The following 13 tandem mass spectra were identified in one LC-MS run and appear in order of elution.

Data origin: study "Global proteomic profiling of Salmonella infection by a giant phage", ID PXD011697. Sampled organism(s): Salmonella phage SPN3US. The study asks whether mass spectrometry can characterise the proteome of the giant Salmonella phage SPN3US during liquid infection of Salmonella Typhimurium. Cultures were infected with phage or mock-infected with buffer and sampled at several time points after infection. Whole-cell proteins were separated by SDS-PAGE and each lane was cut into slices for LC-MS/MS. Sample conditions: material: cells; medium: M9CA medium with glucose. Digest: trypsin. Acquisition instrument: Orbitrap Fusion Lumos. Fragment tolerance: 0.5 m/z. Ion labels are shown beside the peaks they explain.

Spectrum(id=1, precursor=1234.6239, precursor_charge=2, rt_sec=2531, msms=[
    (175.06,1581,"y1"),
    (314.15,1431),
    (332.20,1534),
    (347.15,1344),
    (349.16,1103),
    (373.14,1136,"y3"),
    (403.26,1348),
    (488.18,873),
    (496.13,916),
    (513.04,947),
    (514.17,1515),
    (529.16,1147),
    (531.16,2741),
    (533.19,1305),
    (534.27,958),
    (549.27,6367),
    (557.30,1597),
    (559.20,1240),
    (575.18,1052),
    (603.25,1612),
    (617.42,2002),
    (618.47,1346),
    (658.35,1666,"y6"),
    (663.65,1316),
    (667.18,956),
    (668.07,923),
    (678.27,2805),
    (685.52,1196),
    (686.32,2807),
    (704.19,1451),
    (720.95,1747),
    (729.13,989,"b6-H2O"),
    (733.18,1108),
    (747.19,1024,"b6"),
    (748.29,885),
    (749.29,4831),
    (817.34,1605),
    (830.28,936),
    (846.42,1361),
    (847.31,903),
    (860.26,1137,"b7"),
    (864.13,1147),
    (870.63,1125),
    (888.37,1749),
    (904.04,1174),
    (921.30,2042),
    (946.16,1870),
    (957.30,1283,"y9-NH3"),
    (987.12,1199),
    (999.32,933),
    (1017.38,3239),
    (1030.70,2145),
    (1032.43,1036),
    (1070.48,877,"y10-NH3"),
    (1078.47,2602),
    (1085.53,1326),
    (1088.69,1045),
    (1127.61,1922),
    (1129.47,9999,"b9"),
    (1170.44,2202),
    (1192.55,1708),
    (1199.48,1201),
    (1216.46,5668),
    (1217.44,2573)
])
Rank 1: QQEVFDLIRDHISQTGMPPTR 0.90
Elemental formula: C106H170N32O34S | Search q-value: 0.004 | Measured neutral mass: 2467.233 Da

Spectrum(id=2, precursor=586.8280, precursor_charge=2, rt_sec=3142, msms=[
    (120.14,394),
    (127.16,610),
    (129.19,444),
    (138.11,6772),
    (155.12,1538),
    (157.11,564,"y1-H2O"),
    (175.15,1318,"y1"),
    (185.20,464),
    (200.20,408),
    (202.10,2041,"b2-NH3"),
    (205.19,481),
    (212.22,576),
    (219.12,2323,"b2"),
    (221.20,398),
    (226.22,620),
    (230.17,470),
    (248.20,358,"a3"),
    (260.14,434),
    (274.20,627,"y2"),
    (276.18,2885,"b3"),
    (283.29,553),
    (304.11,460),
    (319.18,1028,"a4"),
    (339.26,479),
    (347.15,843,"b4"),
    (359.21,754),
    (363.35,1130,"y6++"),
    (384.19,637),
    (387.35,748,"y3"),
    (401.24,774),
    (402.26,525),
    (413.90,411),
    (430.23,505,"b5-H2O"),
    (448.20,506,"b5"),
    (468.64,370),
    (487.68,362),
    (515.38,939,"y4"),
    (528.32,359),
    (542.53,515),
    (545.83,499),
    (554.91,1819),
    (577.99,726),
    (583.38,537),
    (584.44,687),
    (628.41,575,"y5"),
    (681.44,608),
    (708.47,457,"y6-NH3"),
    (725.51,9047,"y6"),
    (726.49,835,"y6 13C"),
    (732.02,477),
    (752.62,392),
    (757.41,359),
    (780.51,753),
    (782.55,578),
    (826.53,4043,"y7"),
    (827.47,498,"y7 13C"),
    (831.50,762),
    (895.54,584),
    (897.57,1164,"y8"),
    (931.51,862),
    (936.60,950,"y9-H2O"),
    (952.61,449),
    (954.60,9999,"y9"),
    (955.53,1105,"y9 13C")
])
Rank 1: AM[+15.9949]GATPLQIVR 0.99
Elemental formula: C50H89N15O15S | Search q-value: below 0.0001 | Measured neutral mass: 1171.641 Da

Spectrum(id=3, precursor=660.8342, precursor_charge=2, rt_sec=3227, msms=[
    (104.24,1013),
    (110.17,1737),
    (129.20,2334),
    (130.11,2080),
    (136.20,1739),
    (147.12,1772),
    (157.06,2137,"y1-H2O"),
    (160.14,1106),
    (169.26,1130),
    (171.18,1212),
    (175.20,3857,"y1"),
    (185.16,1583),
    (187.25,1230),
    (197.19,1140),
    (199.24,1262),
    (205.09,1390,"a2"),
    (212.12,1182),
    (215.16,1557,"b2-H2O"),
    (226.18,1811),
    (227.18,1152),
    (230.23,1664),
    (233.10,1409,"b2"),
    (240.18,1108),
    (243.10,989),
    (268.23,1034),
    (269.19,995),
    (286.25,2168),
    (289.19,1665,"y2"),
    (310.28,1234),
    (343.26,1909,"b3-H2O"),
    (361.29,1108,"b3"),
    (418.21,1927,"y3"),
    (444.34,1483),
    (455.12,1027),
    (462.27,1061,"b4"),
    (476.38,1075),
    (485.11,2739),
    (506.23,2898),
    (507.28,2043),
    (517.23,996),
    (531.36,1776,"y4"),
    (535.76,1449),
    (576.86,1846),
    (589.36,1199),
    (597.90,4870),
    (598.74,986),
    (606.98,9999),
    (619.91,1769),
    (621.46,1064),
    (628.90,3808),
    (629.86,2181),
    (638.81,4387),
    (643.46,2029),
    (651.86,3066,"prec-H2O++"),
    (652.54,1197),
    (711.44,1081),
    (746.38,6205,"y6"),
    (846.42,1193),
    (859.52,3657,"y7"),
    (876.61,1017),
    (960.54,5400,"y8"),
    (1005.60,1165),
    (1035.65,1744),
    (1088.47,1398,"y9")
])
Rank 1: MTQTLSQLENR 0.99
Elemental formula: C53H93N17O20S | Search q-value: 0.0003 | Measured neutral mass: 1319.654 Da

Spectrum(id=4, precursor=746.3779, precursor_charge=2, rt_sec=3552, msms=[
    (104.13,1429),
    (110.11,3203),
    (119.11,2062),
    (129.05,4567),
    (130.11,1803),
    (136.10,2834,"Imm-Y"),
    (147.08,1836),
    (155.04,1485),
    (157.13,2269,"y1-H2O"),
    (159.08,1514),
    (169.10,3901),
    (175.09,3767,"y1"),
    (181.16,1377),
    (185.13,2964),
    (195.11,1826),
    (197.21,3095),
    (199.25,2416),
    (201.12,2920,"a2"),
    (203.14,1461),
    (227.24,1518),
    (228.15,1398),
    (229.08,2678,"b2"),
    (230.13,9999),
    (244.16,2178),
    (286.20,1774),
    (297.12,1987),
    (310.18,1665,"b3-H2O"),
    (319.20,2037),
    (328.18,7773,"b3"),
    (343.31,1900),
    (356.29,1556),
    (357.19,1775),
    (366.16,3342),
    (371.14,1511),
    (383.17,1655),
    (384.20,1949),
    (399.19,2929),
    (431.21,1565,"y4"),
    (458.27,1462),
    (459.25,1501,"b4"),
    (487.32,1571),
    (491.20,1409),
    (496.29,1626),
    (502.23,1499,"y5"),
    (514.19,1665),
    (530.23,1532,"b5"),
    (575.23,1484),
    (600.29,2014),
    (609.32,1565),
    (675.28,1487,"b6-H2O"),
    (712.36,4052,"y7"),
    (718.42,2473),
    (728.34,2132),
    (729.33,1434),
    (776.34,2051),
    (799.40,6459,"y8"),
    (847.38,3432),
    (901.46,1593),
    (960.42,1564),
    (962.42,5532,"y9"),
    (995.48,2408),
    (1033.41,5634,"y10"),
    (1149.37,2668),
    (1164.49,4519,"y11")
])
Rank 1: MPVMAYSPLAQAGR 0.99
Elemental formula: C65H106N18O18S2 | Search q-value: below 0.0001 | Measured neutral mass: 1490.741 Da

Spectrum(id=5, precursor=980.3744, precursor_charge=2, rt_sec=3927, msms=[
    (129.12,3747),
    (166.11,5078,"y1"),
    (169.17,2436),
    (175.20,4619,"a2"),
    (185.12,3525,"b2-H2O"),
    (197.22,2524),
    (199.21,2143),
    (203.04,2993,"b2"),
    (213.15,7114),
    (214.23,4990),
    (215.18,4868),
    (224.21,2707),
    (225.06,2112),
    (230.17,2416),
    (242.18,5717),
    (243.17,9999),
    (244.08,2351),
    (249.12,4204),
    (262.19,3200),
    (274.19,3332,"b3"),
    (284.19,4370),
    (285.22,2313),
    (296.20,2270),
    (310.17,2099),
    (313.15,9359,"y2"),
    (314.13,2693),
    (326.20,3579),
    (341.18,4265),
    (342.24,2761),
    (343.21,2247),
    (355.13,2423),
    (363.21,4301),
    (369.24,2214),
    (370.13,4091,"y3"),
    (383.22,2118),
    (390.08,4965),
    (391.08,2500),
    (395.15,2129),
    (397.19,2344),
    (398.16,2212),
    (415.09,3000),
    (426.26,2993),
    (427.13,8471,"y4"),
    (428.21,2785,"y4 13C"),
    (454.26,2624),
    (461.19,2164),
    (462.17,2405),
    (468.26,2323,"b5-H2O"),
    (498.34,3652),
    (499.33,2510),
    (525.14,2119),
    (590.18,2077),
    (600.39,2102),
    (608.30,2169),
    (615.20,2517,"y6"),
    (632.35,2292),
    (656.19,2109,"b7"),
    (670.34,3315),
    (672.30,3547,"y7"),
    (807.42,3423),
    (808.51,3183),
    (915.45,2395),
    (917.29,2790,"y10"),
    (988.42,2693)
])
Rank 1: SDAPDLGAAGGMGGMGGMGGM[+15.9949]M[+15.9949] 0.90
Elemental formula: C74H122N22O30S5 | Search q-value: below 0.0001 | Measured neutral mass: 1958.734 Da

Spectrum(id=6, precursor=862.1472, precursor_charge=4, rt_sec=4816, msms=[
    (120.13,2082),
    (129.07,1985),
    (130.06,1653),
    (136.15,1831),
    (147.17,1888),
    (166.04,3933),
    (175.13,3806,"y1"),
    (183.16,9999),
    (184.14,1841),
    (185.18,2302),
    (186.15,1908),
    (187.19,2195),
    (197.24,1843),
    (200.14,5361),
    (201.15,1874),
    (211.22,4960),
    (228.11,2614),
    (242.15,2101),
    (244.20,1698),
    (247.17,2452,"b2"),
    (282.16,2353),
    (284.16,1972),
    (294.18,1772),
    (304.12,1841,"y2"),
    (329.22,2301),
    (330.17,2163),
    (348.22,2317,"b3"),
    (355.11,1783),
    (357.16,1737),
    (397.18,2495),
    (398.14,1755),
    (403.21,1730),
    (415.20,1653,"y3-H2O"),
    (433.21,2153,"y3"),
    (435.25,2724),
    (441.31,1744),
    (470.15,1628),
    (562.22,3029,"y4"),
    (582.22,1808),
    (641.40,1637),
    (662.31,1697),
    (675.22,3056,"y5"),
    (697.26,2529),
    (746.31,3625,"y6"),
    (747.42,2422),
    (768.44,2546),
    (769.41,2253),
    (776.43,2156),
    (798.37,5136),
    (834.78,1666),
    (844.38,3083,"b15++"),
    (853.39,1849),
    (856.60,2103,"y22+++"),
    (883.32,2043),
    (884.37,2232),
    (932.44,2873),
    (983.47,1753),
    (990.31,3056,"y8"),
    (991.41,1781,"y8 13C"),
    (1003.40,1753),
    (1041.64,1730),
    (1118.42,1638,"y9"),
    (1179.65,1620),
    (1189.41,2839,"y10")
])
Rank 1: VM[+15.9949]TLAESMTEHPELTAEEIQAQEDAIEEER 0.90
Elemental formula: C142H229N37O58S2 | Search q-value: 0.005 | Protein's organism: Salmonella phage | Measured neutral mass: 3444.560 Da

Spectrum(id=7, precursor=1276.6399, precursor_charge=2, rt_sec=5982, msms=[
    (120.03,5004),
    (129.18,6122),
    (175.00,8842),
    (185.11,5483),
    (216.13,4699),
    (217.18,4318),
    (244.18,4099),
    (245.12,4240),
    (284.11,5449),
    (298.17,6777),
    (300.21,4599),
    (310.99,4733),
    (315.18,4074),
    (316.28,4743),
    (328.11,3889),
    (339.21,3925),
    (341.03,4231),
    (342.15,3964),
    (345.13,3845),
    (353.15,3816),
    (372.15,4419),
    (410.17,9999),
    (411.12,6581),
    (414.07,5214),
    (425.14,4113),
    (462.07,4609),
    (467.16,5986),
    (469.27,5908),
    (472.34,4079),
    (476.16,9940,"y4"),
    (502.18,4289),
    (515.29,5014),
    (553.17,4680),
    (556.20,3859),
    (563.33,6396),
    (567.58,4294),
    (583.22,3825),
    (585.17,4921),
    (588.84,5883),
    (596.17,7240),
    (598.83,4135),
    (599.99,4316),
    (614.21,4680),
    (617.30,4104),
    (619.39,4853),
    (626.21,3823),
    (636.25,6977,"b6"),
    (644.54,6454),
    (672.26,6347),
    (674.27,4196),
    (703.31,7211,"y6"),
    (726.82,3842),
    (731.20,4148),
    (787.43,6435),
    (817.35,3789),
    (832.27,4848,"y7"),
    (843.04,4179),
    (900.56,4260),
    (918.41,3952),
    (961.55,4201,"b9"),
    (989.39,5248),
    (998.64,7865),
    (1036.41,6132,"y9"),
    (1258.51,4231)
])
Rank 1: FSSQGEIVLALQDQGFENINQSK 0.90
Elemental formula: C111H174N30O39 | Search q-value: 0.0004 | Measured neutral mass: 2551.265 Da

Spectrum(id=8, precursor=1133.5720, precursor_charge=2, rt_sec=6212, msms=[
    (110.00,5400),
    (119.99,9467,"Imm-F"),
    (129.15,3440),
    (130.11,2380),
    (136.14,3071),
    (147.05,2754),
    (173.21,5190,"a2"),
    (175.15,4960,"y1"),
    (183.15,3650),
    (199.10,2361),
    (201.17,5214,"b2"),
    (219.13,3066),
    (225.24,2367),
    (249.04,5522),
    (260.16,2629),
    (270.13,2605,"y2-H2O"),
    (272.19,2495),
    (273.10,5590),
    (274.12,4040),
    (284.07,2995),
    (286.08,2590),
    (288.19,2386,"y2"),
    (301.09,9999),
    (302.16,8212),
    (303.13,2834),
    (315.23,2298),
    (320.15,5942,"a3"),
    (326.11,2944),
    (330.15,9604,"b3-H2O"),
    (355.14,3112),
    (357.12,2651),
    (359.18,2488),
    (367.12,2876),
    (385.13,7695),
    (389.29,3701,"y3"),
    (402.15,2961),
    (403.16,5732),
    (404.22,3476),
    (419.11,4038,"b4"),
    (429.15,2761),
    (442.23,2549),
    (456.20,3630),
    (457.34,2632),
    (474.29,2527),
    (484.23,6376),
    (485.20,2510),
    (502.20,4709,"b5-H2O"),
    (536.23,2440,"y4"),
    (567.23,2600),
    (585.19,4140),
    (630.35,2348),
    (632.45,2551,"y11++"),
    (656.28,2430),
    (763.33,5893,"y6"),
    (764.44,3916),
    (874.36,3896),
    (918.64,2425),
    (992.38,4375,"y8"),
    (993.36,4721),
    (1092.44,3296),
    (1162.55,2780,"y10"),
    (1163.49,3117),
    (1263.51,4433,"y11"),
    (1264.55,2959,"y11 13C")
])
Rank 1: VTFATPDGDVTAVNDLNFTLR 0.99
Elemental formula: C100H156N26O34 | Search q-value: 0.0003 | Measured neutral mass: 2265.129 Da

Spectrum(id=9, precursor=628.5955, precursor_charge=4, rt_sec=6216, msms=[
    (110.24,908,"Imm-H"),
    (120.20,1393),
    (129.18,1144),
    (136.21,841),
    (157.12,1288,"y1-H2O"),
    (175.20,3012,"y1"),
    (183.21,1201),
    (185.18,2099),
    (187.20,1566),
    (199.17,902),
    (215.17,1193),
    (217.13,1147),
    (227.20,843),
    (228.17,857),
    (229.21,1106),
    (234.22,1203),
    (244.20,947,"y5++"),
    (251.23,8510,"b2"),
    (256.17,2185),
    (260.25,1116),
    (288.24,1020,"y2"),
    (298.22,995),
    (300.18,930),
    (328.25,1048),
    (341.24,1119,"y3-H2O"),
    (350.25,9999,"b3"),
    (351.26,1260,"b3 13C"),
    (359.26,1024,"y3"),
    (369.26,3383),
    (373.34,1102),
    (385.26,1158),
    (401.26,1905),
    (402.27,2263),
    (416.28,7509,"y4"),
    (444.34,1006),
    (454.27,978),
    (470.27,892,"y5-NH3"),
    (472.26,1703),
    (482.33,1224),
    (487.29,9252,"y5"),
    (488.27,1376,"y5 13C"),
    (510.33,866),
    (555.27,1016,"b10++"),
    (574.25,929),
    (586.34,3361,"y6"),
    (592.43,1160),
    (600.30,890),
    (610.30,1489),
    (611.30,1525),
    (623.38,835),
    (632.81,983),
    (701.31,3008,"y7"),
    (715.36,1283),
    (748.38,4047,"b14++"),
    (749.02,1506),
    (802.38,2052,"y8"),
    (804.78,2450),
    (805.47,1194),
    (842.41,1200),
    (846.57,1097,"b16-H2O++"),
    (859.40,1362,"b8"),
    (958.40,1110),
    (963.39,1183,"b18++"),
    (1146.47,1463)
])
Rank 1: LHVPIGEILHVGDDLTTDVAGAIR 0.99
Elemental formula: C111H183N31O35 | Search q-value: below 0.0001 | Measured neutral mass: 2510.353 Da

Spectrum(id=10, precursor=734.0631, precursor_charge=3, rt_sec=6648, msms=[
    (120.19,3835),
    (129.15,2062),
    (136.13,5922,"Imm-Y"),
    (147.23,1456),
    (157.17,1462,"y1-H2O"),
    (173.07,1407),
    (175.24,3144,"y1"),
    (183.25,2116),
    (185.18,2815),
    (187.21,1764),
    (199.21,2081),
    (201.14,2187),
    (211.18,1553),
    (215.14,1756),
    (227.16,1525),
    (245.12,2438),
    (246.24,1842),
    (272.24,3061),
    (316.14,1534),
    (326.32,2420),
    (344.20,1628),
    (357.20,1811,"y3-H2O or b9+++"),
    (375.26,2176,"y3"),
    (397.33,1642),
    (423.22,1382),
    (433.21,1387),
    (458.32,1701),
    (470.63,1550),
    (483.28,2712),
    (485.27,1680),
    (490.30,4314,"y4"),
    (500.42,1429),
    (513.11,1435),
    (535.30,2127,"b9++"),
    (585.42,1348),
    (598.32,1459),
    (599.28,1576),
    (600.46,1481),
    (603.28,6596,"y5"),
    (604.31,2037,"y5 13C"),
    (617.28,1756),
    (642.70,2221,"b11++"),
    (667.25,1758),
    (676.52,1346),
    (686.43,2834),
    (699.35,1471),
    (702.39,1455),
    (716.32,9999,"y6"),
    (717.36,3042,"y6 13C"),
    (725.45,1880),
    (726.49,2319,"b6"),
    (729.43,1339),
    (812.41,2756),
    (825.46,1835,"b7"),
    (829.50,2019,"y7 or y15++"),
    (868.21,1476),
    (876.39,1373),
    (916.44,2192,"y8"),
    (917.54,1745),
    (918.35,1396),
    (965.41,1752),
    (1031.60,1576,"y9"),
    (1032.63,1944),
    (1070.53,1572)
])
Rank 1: KLHYALVDEVDSILIDEAR isolated at M+1 0.90
Elemental formula: C98H159N25O32 | Measured neutral mass: 2199.167 Da (M+1 peak)

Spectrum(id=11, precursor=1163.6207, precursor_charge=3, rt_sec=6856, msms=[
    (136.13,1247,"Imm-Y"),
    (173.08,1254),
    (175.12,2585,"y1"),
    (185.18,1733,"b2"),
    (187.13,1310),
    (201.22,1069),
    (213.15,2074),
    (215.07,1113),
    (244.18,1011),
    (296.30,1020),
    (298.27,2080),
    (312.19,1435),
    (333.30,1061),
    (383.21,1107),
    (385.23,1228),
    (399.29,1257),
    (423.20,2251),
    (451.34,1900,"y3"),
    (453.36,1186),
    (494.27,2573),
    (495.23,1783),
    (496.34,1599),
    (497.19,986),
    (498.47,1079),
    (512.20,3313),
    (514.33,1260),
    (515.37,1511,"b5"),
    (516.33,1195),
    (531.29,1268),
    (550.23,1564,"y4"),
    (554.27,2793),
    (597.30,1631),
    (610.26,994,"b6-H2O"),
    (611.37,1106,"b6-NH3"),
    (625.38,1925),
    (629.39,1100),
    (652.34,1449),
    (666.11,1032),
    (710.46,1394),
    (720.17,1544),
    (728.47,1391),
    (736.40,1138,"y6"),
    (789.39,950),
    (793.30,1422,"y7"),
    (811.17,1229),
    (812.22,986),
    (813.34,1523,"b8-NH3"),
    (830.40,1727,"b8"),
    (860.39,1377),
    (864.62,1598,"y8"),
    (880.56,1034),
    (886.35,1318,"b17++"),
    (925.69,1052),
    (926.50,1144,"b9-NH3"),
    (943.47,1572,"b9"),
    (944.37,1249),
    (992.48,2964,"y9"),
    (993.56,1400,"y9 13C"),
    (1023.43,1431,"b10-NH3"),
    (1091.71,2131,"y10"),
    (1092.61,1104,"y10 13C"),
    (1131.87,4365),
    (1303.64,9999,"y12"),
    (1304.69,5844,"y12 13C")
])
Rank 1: ALENSLSDLPTTTLTLTAETLPDVQAGSVVLYR 0.90
Elemental formula: C153H254N38O54 | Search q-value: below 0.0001 | Measured neutral mass: 3487.840 Da

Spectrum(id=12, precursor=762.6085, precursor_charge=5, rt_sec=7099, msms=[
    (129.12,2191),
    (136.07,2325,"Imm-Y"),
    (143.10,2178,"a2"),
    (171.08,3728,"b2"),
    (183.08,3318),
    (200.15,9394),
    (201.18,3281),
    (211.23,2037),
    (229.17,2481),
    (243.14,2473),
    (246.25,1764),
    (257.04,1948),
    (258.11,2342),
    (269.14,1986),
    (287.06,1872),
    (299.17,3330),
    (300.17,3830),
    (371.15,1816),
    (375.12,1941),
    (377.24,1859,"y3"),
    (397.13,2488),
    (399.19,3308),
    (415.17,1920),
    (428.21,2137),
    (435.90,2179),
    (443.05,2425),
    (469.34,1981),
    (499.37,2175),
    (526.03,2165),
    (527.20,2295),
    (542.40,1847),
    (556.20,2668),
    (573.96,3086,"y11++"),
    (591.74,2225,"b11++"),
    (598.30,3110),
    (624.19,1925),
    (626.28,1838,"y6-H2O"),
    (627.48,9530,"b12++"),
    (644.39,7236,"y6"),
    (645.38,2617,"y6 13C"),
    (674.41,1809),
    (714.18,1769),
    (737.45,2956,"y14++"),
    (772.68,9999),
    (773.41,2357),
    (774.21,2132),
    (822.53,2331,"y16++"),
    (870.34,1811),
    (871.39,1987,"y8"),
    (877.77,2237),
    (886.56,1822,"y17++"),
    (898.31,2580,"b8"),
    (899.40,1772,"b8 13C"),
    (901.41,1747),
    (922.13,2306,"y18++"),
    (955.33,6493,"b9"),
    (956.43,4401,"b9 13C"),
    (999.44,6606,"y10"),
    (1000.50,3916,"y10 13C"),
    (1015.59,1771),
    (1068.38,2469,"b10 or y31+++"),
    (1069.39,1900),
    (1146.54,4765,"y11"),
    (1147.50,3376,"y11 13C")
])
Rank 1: VAALHDQYGINAAQSAQEVAQVADIVFGAVKPGIMVK 0.99
Elemental formula: C170H274N46O51S | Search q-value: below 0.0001 | Measured neutral mass: 3808.006 Da

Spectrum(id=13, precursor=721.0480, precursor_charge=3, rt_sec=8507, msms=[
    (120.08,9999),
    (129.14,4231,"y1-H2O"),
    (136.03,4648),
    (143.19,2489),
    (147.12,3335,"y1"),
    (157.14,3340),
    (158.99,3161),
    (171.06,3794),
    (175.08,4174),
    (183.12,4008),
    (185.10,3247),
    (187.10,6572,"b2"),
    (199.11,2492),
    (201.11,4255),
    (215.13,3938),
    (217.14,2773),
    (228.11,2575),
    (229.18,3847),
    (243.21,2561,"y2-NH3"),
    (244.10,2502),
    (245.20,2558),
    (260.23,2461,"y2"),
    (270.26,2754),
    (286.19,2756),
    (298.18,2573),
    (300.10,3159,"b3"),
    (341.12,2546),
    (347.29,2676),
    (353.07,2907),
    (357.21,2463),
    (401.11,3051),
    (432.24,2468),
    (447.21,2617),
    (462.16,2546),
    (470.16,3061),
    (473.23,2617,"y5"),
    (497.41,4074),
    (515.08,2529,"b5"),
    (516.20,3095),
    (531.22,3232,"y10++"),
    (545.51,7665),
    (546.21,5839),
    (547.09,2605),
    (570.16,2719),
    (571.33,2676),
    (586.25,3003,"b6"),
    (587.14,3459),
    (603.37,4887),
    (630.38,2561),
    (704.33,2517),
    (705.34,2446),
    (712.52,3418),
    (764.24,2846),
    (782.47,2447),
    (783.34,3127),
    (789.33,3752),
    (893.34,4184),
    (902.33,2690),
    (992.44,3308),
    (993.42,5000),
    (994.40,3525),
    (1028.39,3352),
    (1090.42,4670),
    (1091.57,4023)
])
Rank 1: VSINTASAEDLARVM[+15.9949]NGVGLK 0.90
Elemental formula: C90H157N27O32S | Measured neutral mass: 2160.122 Da